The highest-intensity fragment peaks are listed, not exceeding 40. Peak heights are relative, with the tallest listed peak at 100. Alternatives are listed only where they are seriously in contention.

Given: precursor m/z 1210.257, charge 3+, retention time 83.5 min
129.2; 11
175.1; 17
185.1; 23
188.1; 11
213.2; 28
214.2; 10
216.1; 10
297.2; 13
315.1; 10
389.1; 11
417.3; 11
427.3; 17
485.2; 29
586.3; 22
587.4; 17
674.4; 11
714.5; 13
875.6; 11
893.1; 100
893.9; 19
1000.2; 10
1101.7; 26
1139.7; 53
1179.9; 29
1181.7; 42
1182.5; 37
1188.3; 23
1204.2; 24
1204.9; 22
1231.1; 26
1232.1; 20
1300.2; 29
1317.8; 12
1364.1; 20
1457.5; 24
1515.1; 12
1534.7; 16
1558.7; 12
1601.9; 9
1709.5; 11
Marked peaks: 175.1 is y1 +R, 417.3 is y3 +NQ, 875.6 is y7, 1317.8 is y11, 893.1 is y15²⁺, 1000.2 is y17²⁺ +VD, 1181.7 is y20²⁺ +SFE, 1231.1 is y21²⁺ +V, 1364.1 is y23²⁺ +QH, 1101.7 is y28³⁺, 213.2 is b2 +IV, 427.3 is b4 +IT, 185.1 is a2, 1204.2 is prec-H2O³⁺
Hits:
- IVITSSDWQHVSFEVDPTRLEPSESLEENQR isolated at M+1 (60%)
- IVITSSDWQ(deam)HVSFEVDPTRLEPSESLEENQR (25%)
From protein: Neurofibromin (NF1, P21359); Residues: 1307-1337; Protein's organism: Homo sapiens; Observed mass: 3627.749 Da (M+1 peak)

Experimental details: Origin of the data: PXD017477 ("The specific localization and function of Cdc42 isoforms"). Taxon: Homo sapiens. Sample conditions: strain: HEK; material: cell lysate; extract: GFP-Trap immunoprecipitation, on-bead trypsin/LysC digest; time: 2 days after transfection. Digestion protease: trypsin. Acquisition details: instrument Orbitrap Fusion, fragmentation HCD. Expect fragment mass errors of up to 0.5 m/z.